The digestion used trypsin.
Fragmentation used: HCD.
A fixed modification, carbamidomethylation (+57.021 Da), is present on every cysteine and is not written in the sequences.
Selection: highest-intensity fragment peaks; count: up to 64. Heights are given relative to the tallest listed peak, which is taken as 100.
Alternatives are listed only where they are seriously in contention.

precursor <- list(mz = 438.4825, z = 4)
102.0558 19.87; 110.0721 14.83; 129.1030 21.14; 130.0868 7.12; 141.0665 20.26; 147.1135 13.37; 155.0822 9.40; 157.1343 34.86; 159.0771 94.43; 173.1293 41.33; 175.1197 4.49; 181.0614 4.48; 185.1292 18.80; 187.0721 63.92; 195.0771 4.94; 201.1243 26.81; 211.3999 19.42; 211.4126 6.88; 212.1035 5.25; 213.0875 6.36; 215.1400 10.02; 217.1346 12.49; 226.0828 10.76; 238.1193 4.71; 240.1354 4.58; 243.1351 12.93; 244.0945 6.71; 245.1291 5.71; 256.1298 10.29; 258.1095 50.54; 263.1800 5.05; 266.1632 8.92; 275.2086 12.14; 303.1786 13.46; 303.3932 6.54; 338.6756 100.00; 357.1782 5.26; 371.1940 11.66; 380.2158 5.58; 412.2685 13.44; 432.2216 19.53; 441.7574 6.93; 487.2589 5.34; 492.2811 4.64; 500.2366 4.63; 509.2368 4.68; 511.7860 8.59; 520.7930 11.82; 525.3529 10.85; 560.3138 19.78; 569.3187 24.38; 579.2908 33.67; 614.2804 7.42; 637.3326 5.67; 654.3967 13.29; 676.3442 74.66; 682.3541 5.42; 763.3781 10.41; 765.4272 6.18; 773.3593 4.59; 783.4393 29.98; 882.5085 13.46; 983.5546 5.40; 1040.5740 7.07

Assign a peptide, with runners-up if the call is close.
DAALENPGTVEELHKK
P(correct): 0.99
Next best: nothing close

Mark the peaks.
102.06 immonium E | 110.07 immonium H | 129.10 y1-H2O | 130.09 y1-NH3 | 147.11 y1 | 155.08 internal PG | 157.13 internal AL-CO | 159.08 a2 | 173.13 internal TV-CO | 185.13 internal AL | 187.07 b2 | 201.12 internal TV | 212.10 internal NP | 215.14 internal LE-CO | 226.08 internal EN-H2O | 238.12 internal PGT-H2O | 243.14 internal LE | 244.09 internal EN | 256.13 internal PGT | 258.11 b3 | 263.18 y4^2 | 266.16 internal HK | 275.21 y2 | 357.18 internal LEN | 371.19 b4 | 412.27 y3 | 441.76 y7^2 | 492.28 y8^2 | 500.24 b5 | 509.24 internal EELH | 511.79 y9-H2O^2 | 520.79 y9^2 | 525.35 y4 | 560.31 y10-H2O^2 | 569.32 y10^2 | 614.28 b6 | 654.40 y5 | 682.35 y12-NH3^2 | 765.43 y6-H2O | 783.44 y6 | 882.51 y7 | 983.55 y8 | 1040.57 y9

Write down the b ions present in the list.
b2, b3, b4, b5 and b6.

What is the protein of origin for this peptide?
Mitochondrial import receptor subunit TOM40 homolog 1 (Tom40, Q9U4L6), residues 54 to 69.

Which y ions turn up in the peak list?
y1, y2, y3, y4, y5, y6, y7, y8, y9 and y10.